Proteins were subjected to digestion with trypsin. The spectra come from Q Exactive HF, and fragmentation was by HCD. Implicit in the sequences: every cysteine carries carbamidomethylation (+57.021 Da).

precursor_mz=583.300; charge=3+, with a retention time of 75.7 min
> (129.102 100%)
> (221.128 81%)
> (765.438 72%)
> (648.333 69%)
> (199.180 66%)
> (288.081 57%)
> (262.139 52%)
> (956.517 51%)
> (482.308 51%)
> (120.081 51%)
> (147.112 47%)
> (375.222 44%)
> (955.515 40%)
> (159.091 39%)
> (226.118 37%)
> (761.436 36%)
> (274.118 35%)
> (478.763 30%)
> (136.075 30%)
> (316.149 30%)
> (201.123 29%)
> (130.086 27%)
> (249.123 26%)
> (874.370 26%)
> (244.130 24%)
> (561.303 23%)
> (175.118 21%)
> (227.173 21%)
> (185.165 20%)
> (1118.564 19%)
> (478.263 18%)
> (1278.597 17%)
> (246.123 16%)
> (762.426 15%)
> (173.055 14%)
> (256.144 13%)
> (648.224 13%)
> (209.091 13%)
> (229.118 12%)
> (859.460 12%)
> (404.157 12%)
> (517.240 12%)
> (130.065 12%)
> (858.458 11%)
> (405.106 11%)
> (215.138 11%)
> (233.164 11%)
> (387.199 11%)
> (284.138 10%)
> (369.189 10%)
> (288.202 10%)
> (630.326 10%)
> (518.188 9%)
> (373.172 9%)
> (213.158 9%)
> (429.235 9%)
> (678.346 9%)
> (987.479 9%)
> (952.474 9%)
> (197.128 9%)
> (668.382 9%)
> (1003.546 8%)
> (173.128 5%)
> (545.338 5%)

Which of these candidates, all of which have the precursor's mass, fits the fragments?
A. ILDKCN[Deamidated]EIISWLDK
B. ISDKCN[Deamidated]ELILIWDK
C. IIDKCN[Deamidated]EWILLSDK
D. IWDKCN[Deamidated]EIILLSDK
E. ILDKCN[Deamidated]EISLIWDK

Best fit: A
Per candidate, the matched b and y ions number 11 for A, 5 for B, 7 for C, 2 for D and 9 for E.

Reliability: 0.95
Ion assignments: 129.102 y1-H2O; 648.333 y5; 199.180 a2; 262.139 y2; 147.112 y1; 375.222 y3; 159.091 immonium W; 130.086 y1-NH3; 244.130 y2-H2O; 561.303 y4; 227.173 b2; 1118.564 y9; 1278.597 y10; 404.157 internal DKC; 517.240 internal LDKC; 405.106 internal CN[Deamidated]E; 387.199 internal ISW; 369.189 internal ISW-H2O; 630.326 b5; 518.188 internal CN[Deamidated]EI; 987.479 b8; 1003.546 y8